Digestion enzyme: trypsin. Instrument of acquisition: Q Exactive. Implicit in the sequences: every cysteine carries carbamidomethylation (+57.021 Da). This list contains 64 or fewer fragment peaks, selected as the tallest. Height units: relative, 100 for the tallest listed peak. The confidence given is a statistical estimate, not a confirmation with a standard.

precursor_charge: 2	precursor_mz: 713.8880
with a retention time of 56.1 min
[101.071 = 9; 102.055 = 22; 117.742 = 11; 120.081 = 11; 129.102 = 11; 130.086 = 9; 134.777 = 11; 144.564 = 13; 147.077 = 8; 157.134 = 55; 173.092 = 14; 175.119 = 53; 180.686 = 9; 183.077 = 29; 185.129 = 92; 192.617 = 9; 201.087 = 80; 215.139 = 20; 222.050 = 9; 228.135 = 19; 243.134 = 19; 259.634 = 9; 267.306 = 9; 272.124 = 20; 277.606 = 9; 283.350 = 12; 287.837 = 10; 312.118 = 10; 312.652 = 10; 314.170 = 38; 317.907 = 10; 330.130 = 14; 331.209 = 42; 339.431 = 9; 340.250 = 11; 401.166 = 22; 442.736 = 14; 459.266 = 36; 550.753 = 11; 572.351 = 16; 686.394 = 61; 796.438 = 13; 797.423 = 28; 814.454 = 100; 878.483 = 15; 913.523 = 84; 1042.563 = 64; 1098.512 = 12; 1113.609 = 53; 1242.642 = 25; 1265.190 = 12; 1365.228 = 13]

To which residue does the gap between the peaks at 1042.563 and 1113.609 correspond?
The gap equals 71.046 and corresponds to alanine (A), which has a residue mass of 71.037.

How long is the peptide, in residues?
13 amino acid residues.

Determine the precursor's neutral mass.
1425.761 Da, calculated as (m/z − 1.00728) × 2.

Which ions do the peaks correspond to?
175.12 y1 +R
331.21 y3 +GV
459.27 y4 +Q
572.35 y5 +L
686.39 y6 +N
814.45 y7 +Q
913.52 y8 +V
1042.56 y9 +E
1113.61 y10 +A
1242.64 y11 +E
185.13 b2 +IA
314.17 b3 +E
797.42 y7-NH3
157.13 a2
173.09 internal-AE-CO
183.08 internal-AE-H2O
201.09 internal-AE
228.14 internal-VQ
272.12 internal-AEA
312.12 internal-EAE-H2O
330.13 internal-EAE
401.17 internal-AEAE
101.07 Imm-Q
102.06 Imm-E

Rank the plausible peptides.
* IAEAEVQNLQGVR (99%)

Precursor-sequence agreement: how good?
With a calculated m/z of 713.8861, the error comes to +2.7 ppm.

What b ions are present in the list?
b2 and b3.

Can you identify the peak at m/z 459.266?
You are looking at y4 at m/z 459.266, which corresponds to the last 4 residues (QGVR), charge 1+.